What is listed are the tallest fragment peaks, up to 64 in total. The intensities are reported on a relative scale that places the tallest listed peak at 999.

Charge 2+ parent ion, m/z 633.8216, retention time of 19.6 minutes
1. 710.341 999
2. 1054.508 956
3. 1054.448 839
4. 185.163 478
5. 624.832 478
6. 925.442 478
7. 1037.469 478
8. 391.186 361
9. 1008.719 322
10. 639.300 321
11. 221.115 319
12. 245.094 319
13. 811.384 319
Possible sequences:
#1 IVENTAYTAER [strong, 90%]
Modifications: none
Molecular formula: C54H87N15O20
Calculated monoisotopic mass: 1265.6252 Da
Explained intensity: 46%
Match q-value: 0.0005
Observed mass: 1265.629 Da
Annotated peaks: 639.300: y5, 710.341: y6, 811.384: y7, 925.442: y8, 1037.469: y9-NH3, 185.163: a2

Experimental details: The protein sample was treated with trypsin for digestion. Which instrument? TripleTOF 5600.